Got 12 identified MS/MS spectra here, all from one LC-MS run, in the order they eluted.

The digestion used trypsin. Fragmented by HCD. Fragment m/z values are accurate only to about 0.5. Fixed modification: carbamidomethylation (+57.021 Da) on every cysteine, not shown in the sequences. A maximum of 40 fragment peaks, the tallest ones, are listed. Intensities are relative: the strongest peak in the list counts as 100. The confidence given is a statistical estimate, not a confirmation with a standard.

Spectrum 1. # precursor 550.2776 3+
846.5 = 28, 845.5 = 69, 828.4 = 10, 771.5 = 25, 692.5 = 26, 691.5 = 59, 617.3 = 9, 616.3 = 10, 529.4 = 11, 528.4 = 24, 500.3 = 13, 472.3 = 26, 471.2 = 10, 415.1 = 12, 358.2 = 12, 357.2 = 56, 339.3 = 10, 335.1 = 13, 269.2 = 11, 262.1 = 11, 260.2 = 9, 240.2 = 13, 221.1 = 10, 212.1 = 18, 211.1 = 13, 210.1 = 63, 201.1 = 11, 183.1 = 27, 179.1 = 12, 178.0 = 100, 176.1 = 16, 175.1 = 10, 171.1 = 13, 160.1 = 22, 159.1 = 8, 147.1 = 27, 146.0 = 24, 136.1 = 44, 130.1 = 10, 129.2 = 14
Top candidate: KEVDSGNDIYGNPIK - 0.99
Share of listed intensity explained: 47%
Peak identities: 845.5 is b8, 691.5 is y6, 357.2 is y3 or b3, 136.1 is imm Y, 846.5 is b8 M+1, 147.1 is y1, 472.3 is b4, 692.5 is y6 M+1, 528.4 is y5, 129.2 is y1-H2O, 240.2 is b2-H2O, 529.4 is y5 M+1, 339.3 is b3-H2O or y3-H2O, 616.3 is b6, 260.2 is y2

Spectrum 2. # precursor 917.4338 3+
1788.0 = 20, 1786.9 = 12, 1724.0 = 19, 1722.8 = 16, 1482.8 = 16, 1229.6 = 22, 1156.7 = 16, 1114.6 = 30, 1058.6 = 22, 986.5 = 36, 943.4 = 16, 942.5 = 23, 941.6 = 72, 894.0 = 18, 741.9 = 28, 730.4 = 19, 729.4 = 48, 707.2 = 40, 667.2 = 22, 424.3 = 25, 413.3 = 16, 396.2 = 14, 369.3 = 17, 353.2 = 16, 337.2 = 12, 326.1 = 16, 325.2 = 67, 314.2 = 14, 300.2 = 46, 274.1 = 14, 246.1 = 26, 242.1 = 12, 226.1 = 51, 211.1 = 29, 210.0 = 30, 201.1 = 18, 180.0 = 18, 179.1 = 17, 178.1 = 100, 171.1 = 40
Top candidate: VAELQPQVVPQM[+15.9949]EESQPDGHLCSR - 0.90
Share of listed intensity explained: 28%
Peak identities: 941.6 is y8, 729.4 is y6, 300.2 is b3, 171.1 is b2, 942.5 is y8 M+1, 730.4 is y6 M+1, 894.0 is y15++, 1156.7 is y10, 413.3 is b4, 1786.9 is y15

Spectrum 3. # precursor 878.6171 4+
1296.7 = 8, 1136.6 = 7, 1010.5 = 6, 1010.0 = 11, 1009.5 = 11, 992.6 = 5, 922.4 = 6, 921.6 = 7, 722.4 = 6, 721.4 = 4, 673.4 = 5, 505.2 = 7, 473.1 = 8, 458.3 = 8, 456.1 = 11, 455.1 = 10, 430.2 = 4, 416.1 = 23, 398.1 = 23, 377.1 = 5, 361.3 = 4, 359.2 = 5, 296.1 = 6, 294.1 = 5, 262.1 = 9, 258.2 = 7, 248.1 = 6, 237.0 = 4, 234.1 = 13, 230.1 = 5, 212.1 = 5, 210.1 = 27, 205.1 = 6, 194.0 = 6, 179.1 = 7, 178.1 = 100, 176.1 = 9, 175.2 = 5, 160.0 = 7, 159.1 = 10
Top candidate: NFDAGWCSIGASNNPCAETYCGSAAESEKETK - 0.90
Share of listed intensity explained: 22%
Peak identities: 234.1 is a2, 1009.5 is y18++, 159.1 is imm W, 262.1 is b2, 1296.7 is y12, 921.6 is y8, 1136.6 is y11, 248.1 is y2, 230.1 is y2-H2O, 992.6 is y9, 430.2 is b4-H2O, 361.3 is y6++, 721.4 is y6

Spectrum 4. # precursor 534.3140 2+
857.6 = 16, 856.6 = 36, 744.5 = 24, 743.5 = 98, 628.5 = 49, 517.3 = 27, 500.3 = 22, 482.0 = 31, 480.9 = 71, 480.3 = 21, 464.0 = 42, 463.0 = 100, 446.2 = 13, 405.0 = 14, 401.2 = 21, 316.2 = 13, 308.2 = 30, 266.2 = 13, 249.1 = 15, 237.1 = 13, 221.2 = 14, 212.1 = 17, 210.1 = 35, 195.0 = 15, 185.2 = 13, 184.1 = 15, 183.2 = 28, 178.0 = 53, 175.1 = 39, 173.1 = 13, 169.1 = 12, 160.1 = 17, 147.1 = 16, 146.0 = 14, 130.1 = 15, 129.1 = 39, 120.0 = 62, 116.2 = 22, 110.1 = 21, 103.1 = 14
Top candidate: NPLDGAVLLR - 0.99
Share of listed intensity explained: 34%
Peak identities: 743.5 is y7, 628.5 is y6, 175.1 is y1, 856.6 is y8, 308.2 is b3-NH3, 744.5 is y7 M+1, 500.3 is y4, 401.2 is y3, 480.3 is b5-NH3, 212.1 is b2, 857.6 is y8 M+1, 195.0 is b2-NH3

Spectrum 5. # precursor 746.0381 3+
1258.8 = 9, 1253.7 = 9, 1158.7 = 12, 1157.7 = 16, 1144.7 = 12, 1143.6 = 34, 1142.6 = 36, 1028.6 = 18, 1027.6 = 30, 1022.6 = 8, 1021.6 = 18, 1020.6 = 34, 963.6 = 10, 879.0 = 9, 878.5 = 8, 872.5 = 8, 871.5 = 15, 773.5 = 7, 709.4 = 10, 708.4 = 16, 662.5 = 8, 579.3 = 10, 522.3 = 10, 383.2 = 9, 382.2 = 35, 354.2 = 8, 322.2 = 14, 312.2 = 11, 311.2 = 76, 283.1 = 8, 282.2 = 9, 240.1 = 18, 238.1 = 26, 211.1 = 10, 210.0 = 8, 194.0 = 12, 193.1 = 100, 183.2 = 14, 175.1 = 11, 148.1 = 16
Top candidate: [-17.0265]-QQAAVPLASETHGGEDVAVFAR - 0.99
Share of listed intensity explained: 41%
Peak identities: 311.2 is b3, 382.2 is b4, 1020.6 is y10, 1021.6 is y10 M+1, 240.1 is b2, 1157.7 is y11, 1158.7 is y11 M+1, 175.1 is y1, 963.6 is y9 or y19++, 579.3 is y11++, 282.2 is y5++, 1258.8 is y12, 383.2 is b4 M+1, 354.2 is a4, 662.5 is y6, 878.5 is y17++, 773.5 is y15++

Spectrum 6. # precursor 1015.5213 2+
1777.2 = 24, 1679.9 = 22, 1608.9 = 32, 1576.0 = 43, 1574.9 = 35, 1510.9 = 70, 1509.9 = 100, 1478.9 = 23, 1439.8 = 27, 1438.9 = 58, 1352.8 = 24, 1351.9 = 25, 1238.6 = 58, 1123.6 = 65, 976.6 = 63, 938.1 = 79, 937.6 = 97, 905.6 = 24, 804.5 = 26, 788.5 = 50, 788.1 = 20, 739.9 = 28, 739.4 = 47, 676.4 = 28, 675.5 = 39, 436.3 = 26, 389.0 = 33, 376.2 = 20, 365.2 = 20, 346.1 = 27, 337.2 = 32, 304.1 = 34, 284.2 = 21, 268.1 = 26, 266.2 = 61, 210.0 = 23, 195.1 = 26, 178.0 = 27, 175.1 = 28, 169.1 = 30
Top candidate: GVPPAVASLDFATEPFNAAR - 0.99
Share of listed intensity explained: 51%
Peak identities: 1509.9 is y14, 937.6 is y18++, 1510.9 is y14 M+1, 1123.6 is y10, 976.6 is y9, 1238.6 is y11, 1438.9 is y13, 675.5 is y6, 1608.9 is y15, 175.1 is y1, 1439.8 is y13 M+1, 804.5 is y7, 1351.9 is y12, 905.6 is y8, 1352.8 is y12 M+1, 1777.2 is y17, 1679.9 is y16

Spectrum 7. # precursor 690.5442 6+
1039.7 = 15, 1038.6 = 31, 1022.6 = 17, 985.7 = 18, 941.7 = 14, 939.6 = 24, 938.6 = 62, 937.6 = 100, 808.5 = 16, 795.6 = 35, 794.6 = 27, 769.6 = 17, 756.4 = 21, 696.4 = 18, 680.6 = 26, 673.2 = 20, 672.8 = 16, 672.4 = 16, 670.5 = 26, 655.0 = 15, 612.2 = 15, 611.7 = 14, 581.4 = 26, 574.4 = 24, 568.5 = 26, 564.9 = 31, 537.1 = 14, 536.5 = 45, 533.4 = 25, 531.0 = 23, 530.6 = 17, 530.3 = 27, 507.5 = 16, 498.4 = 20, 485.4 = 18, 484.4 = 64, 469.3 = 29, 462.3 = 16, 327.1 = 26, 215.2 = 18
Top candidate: LRVDPVNFKLLSHSLLVTLACHLPNDFTPAVHASLDK - 0.90
Share of listed intensity explained: 47%
Peak identities: 937.6 is y9, 484.4 is b4, 938.6 is y9 M+1, 1038.6 is y10, 794.6 is b7, 670.5 is y6, 680.6 is b6, 581.4 is b5, 533.4 is y5, 756.4 is y14++, 485.4 is b4 M+1, 769.6 is y7, 462.3 is y4, 1039.7 is y10 M+1, 941.7 is b8

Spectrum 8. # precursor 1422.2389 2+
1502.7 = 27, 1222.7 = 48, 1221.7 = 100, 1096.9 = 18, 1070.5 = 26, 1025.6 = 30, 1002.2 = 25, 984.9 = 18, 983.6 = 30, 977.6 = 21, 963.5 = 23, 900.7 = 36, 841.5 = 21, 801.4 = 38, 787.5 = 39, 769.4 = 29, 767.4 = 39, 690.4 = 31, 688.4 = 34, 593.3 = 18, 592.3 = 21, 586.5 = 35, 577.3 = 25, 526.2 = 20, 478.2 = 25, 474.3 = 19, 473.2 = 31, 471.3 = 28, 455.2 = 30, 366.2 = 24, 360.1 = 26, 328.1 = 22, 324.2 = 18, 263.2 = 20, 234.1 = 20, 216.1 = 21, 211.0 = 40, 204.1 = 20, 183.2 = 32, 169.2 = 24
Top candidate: LPIFDSQVITINPALPVEEAAEDYAK - 0.90
Share of listed intensity explained: 45%
Peak identities: 1221.7 is y11, 1222.7 is y11 M+1, 211.0 is b2, 767.4 is y7, 801.4 is b7, 900.7 is b8, 586.5 is b5, 183.2 is a2, 1025.6 is y9, 471.3 is b4, 1502.7 is y14, 478.2 is y4-H2O, 963.5 is y18-H2O++, 324.2 is b3

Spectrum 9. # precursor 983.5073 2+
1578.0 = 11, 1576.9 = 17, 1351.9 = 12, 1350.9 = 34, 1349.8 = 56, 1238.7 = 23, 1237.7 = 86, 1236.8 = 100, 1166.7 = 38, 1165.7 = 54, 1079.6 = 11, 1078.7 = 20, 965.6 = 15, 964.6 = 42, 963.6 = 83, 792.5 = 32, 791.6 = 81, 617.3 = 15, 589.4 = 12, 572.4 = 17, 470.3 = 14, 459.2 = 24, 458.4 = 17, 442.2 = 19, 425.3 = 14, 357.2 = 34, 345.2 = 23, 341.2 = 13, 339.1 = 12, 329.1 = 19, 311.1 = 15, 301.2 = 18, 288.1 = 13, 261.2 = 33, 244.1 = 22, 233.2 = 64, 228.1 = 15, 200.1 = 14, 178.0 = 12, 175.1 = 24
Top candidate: FIENLLASDGDFWIGLR - 0.99
Share of listed intensity explained: 74%
Peak identities: 1236.8 is y11, 1237.7 is y11 M+1, 963.6 is y8, 791.6 is y6, 233.2 is a2, 1349.8 is y12, 1165.7 is y10, 964.6 is y8 M+1, 1166.7 is y10 M+1, 1350.9 is y12 M+1, 261.2 is b2, 792.5 is y6 M+1, 175.1 is y1, 345.2 is y3, 1078.7 is y9, 458.4 is y4, 1576.9 is y14, 617.3 is b5, 288.1 is y2, 589.4 is a5, 1578.0 is y14 M+1, 1079.6 is y9 M+1

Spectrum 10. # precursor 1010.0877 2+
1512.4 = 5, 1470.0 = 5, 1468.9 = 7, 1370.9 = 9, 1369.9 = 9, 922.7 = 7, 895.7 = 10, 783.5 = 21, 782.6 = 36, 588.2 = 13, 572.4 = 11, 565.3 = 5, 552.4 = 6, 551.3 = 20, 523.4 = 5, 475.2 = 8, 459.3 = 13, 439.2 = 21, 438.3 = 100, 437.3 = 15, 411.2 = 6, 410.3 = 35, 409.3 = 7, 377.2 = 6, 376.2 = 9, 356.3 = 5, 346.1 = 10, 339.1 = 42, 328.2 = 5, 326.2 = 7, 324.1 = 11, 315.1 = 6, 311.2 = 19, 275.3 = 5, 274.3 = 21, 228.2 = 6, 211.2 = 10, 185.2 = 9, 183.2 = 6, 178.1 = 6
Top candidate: [-17.0265]-QNLVLVCSQVLPLLLQAK - 0.99
Share of listed intensity explained: 69%
Peak identities: 438.3 is b4, 339.1 is b3, 782.6 is y7, 410.3 is a4, 439.2 is b4 M+1, 783.5 is y7 M+1, 551.3 is b5, 311.2 is a3, 459.3 is y4, 572.4 is y5, 895.7 is y8, 346.1 is y3, 1370.9 is y12 M+1, 1369.9 is y12, 1468.9 is y13, 552.4 is b5 M+1, 523.4 is a5, 1470.0 is y13 M+1, 328.2 is y3-H2O

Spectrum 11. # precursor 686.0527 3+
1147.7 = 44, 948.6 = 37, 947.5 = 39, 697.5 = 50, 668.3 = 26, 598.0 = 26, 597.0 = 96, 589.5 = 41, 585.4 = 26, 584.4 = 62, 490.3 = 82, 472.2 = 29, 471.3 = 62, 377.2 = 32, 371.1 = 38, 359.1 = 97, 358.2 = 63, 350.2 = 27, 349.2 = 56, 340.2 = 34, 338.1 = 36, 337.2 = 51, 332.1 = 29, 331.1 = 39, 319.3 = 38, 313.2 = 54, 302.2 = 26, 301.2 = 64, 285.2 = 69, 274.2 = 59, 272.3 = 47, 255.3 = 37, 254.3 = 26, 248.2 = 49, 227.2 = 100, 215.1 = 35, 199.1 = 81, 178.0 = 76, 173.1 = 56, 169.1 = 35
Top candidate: LLLLDELVSLENDVIETK - 0.99
Share of listed intensity explained: 29%
Peak identities: 227.2 is b2, 490.3 is y4, 199.1 is a2, 697.5 is b6, 248.2 is y2, 1147.7 is y10, 589.5 is y5, 947.5 is y8, 340.2 is b3, 377.2 is y3, 668.3 is b12-H2O++ or b12-NH3++

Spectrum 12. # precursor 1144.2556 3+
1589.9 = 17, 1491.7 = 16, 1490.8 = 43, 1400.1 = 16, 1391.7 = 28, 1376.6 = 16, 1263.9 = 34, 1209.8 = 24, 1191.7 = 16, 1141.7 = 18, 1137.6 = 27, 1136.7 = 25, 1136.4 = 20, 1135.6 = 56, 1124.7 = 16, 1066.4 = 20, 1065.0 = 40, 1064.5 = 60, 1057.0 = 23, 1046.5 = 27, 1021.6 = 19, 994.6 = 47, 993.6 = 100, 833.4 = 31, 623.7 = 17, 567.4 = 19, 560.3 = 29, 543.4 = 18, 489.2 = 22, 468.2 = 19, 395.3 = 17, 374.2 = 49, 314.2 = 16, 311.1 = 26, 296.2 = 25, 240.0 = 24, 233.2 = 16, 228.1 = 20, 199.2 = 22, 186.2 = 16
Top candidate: LISVFSSPQELGASLAQLVVQQAACCLADAGAR - 0.90
Share of listed intensity explained: 62%
Peak identities: 993.6 is y9, 1064.5 is y10, 1135.6 is y11, 374.2 is y4, 994.6 is y9 M+1, 1490.8 is y14, 1263.9 is y12, 833.4 is y8, 560.3 is y6 or b5, 1391.7 is y13, 1046.5 is y10-H2O, 296.2 is b3-H2O, 199.2 is a2, 489.2 is y5, 228.1 is y2-H2O, 543.4 is y6-NH3 or b5-NH3, 395.3 is b4-H2O, 1589.9 is y15, 1491.7 is y14 M+1, 314.2 is b3